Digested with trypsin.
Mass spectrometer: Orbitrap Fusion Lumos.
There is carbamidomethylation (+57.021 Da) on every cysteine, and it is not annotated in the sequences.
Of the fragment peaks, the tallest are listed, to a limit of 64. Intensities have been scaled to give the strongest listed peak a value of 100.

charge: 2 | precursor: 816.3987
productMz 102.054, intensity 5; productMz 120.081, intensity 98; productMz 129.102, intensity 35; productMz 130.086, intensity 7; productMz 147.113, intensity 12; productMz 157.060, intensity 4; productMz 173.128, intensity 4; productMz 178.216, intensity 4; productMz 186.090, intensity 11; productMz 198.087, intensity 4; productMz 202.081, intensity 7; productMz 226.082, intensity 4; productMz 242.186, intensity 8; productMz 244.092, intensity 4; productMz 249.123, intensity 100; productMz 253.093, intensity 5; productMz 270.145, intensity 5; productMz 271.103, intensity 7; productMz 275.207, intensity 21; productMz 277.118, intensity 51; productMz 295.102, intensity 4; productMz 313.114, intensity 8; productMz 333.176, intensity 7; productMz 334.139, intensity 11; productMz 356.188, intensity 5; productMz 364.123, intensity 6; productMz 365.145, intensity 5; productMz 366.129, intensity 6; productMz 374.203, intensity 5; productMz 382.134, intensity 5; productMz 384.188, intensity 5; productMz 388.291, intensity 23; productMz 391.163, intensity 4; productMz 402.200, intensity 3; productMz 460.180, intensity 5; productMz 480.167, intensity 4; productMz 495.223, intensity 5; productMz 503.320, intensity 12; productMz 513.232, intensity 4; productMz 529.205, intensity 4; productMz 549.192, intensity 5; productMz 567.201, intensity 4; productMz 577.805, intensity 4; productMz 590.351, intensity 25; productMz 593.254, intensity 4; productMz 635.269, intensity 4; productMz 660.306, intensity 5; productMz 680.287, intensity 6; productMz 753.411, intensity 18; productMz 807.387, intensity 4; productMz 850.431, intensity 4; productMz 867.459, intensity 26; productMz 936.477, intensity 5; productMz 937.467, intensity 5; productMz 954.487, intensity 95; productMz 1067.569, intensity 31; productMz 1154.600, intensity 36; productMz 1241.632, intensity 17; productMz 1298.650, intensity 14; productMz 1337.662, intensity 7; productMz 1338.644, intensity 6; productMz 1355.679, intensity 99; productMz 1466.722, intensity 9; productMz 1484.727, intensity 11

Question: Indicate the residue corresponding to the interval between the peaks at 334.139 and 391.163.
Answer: The residue matching the gap of 57.024 is glycine (G), residue mass 57.021.

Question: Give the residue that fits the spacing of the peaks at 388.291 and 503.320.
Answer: The spacing comes out at 115.029. That corresponds to aspartate (D), residue mass 115.027.

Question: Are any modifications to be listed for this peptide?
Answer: Modifications to report: none.

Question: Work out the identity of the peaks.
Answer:
  147.113 y1
  275.207 y2
  388.291 y3
  503.320 y4
  590.351 y5
  753.411 y6
  867.459 y7
  954.487 y8
  1067.569 y9
  1154.600 y10
  577.805 y10^2
  1241.632 y11
  1298.650 y12
  1355.679 y13
  1484.727 y14
  277.118 b2
  334.139 b3
  391.163 b4
  129.102 y1-H2O
  130.086 y1-NH3
  850.431 y7-NH3
  936.477 y8-H2O
  937.467 y8-NH3
  1337.662 y13-H2O
  1338.644 y13-NH3
  1466.722 y14-H2O
  460.180 b5-H2O
  660.306 b7-H2O
  249.123 a2
  807.387 prec-H2O^2
  202.081 int SN
  226.082 int EGG-H2O
  242.186 int LK
  244.092 int EGG
  365.145 int SNY
  366.129 int YSD
  402.200 int SLSN
  102.054 Imm-E
  120.081 Imm-F

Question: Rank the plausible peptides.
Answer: FEGGSSLSNYSDLKK (confidence 99%)